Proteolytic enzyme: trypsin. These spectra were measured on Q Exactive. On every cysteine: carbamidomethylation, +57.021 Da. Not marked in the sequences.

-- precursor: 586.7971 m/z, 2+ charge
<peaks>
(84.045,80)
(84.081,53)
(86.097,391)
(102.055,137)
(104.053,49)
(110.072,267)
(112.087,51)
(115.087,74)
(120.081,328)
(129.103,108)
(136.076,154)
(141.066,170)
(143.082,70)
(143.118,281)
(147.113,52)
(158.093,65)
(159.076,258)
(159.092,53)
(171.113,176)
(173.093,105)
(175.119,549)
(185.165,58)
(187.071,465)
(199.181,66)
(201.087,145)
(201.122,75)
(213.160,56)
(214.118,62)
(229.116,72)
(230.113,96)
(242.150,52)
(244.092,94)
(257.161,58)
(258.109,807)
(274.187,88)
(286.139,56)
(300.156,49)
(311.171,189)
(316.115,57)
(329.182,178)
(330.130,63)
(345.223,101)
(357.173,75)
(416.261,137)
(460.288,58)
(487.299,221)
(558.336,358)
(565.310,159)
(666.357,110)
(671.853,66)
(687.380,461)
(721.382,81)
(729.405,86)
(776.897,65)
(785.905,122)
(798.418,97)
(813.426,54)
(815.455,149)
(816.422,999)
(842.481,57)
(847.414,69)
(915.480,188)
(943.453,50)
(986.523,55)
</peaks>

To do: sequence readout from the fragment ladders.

Precursor m/z 586.7971 at 2+ works out to 1171.580 Da neutral mass.

Stepping through the y ions from the C-terminus, beginning from water plus a proton (19.018):
y1 175.119: +156.101 = R
y2 274.187: +99.068 = V
y3 345.223: +71.036 = A
y4 416.261: +71.038 = A
y5 487.299: +71.038 = A
y6 558.336: +71.037 = A
y7 687.380: +129.044 = E
y8 816.422: +129.042 = E
y9 915.480: +99.058 = V
y10 986.523: +71.043 = A
Remaining mass between the last y ion and MH+: 186.06 = tentatively W, or A + D, or E + G, order unknown

b series from the N-terminal end, starting value H+ (1.007):
b ion 187.071: +186.064 = tentatively W, or A + D, or E + G, order unknown
b ion 258.109: +71.038 = A
b ion 357.173: +99.064 = V

Sequence with mass gaps: {186.064}AVEEAAAAVR.

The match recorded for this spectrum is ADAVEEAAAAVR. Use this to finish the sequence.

186.064 = AD (calculated 186.064)
The peptide's calculated mass is 1171.583 Da.

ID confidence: confident, 99%
Labelled peaks: {"816.422": "y8", "258.109": "b3", "175.119": "y1", "187.071": "b2", "687.380": "y7", "558.336": "y6", "143.118": "internal AV-CO", "159.076": "a2", "487.299": "y5", "915.480": "y9", "329.182": "a4", "171.113": "internal AV", "201.087": "internal EA", "102.055": "immonium E", "416.261": "y4", "173.093": "internal EA-CO", "345.223": "y3", "798.418": "y8-H2O", "230.113": "a3", "274.187": "y2", "84.045": "immonium E-H2O", "201.122": "internal VE-CO", "357.173": "b4", "115.087": "internal AA-CO", "229.116": "internal VE", "143.082": "internal AA", "158.093": "y1-NH3", "330.130": "internal EEA", "214.118": "internal AAA", "257.161": "y2-NH3", "286.139": "internal DAV", "986.523": "y10", "242.150": "internal AAV", "112.087": "immonium R-NH3", "300.156": "internal AVE"}